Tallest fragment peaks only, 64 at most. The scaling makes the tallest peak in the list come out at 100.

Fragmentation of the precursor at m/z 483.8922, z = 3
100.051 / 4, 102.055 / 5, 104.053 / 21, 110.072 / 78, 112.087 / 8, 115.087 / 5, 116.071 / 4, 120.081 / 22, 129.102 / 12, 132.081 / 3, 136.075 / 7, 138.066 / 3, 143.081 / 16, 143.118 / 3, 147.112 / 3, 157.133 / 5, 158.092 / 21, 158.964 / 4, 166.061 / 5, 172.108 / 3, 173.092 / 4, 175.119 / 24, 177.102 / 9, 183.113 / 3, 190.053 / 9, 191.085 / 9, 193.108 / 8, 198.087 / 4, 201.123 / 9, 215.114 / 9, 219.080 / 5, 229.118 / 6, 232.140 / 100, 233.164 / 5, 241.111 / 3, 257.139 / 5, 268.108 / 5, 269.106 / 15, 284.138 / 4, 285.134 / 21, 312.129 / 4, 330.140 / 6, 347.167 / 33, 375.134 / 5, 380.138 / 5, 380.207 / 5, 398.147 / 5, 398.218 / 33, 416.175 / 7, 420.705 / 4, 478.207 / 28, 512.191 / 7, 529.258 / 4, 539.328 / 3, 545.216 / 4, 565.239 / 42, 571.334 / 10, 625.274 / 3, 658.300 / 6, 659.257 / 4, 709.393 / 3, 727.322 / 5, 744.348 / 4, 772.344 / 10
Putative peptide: IFHMENLSMDGR
Match probability: 99%
Competing matches: none in contention
Mods: none
Elemental formula: C61H96N18O19S2
Theoretical neutral mass: 1448.6541 Da
Bond coverage: 9 of 11
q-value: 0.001
Peptide ends: one end was not made by the enzyme
Matched peaks: {"y1": 175.119, "y2": 232.140, "y3": 347.167, "y4": 478.207, "y5": 565.239, "b3": 398.218, "b4": 529.258, "b5": 658.300, "b6": 772.344, "y1-NH3": 158.092, "y2-NH3": 215.114, "y3-NH3": 330.140, "b3-H2O": 380.207, "a2": 233.164, "a6": 744.348, "internal LS-H2O": 183.113, "internal SM-CO": 191.085, "internal LS": 201.123, "internal SM": 219.080, "internal HM-CO": 241.111, "internal FH-CO": 257.139, "internal HM": 269.106, "internal FH": 285.134, "internal MEN": 375.134, "internal HME-H2O": 380.138, "internal HME": 398.147, "internal FHM": 416.175, "internal HMEN": 512.191, "internal FHME": 545.216, "imm(E)": 102.055, "imm(M)": 104.053, "imm(H)": 110.072, "imm(R-NH3)": 112.087, "imm(F)": 120.081}

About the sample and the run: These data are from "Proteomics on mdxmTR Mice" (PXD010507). Species sampled: Mus musculus. Sample conditions: strain: mdxmTR; material: skeletal muscle. Protease for the digest: trypsin. Instrument of acquisition: Q Exactive.